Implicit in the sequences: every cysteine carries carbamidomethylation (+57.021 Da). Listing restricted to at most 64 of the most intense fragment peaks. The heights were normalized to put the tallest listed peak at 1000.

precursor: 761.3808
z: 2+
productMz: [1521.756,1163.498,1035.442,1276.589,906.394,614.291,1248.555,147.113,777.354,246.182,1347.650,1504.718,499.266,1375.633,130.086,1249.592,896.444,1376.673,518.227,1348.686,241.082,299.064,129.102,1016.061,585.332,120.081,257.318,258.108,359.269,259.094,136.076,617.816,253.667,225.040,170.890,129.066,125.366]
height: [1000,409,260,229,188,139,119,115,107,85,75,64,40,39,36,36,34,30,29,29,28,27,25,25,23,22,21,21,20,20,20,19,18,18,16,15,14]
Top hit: RNIDDYEEQLVK - 99%
Mods: none
Elemental formula: C65H104N18O24
Calculated monoisotopic mass: 1520.7471 Da
Precursor error: -0.0 ppm
Share of listed intensity explained: 84%
Bonds covered: 8 of 11
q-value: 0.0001
Measured neutral mass: 1520.747 Da
Marked peaks: 147.113 is y1; 246.182 is y2; 359.269 is y3; 499.266 is b4; 614.291 is b5; 777.354 is b6; 906.394 is b7; 1035.442 is b8; 518.227 is b8++; 1163.498 is b9; 1276.589 is b10; 1375.633 is b11; 129.102 is y1-H2O; 130.086 is y1-NH3; 1347.650 is y11-H2O; 1521.756 is prec; 241.082 is EE-H2O internal; 258.108 is EQ internal; 259.094 is EE internal; 136.076 is immonium Y

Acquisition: The study covers Spodoptera frugiperda and Trichoplusia ni. Conditions of this sample: strain: High Five; material: cells; extract: tryptic peptides, high pH reversed-phase prefractionated; method: MaxQuant Andromeda peak list, HCD FTMS. enzyme=trypsin. Peaks come from MaxQuant's processed lists, in which most multiply charged fragments are given as 1+.